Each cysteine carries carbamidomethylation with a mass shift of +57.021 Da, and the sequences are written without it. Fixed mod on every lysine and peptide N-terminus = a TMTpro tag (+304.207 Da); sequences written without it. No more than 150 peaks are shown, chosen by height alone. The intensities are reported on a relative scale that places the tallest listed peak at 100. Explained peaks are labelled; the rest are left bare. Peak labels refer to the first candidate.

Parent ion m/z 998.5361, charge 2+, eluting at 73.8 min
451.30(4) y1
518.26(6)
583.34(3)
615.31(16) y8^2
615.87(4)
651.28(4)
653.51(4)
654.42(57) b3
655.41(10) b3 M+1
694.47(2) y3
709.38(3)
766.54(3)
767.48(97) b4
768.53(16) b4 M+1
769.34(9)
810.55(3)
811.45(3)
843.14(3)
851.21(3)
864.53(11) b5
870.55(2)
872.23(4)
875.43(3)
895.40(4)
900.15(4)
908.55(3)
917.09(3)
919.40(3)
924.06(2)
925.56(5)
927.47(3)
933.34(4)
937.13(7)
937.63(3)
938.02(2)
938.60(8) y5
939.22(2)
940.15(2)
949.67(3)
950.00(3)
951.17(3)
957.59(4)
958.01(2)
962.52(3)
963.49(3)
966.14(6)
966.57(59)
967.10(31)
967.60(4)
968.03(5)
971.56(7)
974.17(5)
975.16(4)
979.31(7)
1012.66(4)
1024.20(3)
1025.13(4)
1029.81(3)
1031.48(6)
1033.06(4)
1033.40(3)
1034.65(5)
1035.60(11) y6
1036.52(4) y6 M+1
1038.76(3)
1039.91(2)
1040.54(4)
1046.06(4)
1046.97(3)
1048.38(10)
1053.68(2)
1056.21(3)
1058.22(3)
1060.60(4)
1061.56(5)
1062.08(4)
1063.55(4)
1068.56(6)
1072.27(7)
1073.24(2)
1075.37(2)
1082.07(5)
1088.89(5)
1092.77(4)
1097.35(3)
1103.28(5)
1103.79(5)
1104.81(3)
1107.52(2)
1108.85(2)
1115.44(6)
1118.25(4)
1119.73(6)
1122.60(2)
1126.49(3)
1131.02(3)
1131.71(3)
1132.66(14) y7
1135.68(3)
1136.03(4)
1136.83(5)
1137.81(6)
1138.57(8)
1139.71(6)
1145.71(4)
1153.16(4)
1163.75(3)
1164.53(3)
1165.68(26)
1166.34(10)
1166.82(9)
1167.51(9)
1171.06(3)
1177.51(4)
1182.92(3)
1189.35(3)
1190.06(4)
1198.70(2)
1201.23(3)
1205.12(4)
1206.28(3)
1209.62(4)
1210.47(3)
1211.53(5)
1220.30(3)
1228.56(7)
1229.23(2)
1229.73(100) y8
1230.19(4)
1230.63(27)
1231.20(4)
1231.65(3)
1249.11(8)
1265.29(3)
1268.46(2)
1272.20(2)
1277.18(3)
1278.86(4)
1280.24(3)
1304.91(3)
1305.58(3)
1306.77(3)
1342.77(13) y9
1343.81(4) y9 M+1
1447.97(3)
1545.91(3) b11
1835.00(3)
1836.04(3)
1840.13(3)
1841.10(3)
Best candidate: SFDIPPPPM(+15.99)NEK
Assignment confidence: high
PTMs: oxidation on M9 | Elemental formula: C78[13C]14H144N16[15N]4O26S | Theoretical neutral mass: 1995.0632 Da | Explained intensity: 36% | Cleavages seen: 7 of 11 | Protein: Phosphoglycerate mutase (PGAM2, G7MLE5) | Protein's organism: Macaca mulatta | Observed mass: 1995.058 Da

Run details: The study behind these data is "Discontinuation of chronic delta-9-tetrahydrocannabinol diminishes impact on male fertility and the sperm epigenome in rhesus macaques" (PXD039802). The sample was obtained from Macaca mulatta. The digestion used trypsin. The instrument in this experiment was Orbitrap Fusion. MS2 resolution: low (0.5 m/z tolerance).